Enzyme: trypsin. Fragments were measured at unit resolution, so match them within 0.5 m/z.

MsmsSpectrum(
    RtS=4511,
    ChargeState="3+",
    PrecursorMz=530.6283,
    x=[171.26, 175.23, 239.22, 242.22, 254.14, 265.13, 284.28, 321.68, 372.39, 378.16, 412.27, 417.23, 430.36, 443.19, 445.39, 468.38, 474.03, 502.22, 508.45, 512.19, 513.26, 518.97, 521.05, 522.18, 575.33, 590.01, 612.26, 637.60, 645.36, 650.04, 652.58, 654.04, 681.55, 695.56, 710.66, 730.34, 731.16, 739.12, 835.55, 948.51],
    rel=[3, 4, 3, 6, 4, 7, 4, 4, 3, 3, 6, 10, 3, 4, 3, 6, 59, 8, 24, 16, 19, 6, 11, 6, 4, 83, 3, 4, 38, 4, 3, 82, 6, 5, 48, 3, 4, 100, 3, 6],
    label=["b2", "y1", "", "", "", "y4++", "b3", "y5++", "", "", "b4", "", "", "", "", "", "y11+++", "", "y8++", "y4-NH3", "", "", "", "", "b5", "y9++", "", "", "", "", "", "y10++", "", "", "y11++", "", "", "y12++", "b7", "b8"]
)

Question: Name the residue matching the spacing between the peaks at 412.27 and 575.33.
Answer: It works out to 163.06, which fits tyrosine (Y) (residue mass 163.06).

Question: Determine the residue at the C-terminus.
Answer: R = arginine.

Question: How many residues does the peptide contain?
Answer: The peptide is 13 residues long.

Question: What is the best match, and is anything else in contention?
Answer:
* LGLQYMELIPKER, 99%

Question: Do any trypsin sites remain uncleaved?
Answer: n = 1; after K11.

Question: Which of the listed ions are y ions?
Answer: y1, y4, y5, y8, y9, y10, y11 and y12.